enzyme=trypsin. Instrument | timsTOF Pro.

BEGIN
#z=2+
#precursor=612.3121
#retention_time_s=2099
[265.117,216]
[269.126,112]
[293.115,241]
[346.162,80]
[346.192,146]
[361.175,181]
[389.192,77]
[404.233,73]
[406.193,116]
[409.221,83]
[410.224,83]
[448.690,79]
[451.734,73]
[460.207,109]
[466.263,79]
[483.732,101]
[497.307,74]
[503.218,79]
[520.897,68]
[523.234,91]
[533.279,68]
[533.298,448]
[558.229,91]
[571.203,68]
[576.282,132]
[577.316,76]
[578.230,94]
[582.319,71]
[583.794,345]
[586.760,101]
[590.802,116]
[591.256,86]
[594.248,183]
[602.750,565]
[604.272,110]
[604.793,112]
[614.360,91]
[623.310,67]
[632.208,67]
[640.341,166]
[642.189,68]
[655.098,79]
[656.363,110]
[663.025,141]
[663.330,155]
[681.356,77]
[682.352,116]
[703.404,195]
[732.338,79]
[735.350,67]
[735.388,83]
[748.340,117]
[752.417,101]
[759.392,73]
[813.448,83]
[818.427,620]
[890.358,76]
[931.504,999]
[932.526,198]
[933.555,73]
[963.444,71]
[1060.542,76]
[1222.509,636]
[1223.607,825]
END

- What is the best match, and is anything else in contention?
  YELDGLGLKDT
Est. probability: 0.99

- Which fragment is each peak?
  931.504 y9
818.427 y8
533.298 y5
293.115 b2
265.117 a2
703.404 y7
748.340 b7
406.193 b3
346.162 y3-NH3
466.263 y9^2
503.218 b4-H2O
1060.542 y10